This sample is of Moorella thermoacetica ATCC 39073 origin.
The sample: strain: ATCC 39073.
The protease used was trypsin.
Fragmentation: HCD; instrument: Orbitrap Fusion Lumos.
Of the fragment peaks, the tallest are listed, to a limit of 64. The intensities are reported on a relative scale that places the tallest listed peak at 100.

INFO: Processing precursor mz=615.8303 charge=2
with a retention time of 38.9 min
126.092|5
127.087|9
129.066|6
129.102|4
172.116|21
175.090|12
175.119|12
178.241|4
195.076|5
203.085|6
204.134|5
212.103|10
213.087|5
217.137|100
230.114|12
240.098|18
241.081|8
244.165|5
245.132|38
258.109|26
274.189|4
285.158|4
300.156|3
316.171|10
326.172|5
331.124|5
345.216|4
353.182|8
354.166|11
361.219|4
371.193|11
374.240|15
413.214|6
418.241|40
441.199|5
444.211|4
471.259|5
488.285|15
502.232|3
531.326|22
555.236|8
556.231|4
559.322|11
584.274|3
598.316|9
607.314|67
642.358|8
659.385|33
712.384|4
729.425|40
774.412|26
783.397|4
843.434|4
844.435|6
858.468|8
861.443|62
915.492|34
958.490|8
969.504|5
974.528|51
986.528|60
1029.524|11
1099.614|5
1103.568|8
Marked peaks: 126.092 [immonium K(ac)-NH3] | 129.066 [internal AG] | 129.102 [y1-H2O] | 204.134 [y2] | 217.137 [a2] | 240.098 [internal AGE-H2O] | 245.132 [b2] | 258.109 [internal AGE] | 285.158 [internal NK(ac)] | 300.156 [internal GEL] | 316.171 [b3] | 371.193 [internal LAGE] | 374.240 [y3] | 413.214 [internal GANK(ac)] | 471.259 [y4-NH3] | 488.285 [y4] | 502.232 [b5] | 559.322 [y5] | 607.314 [prec-NH3++] | 729.425 [y7] | 858.468 [y8] | 915.492 [y9] | 969.504 [y10-NH3] | 986.528 [y10] | 1099.614 [y11]
Match: MLAGELGANK(ac)GK [very likely]
PTMs: acetylation on K10; Mass error: +1.8 ppm; Backbone bonds with an ion: 9 of 11; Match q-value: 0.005; Precursor neutral mass: 1229.646 Da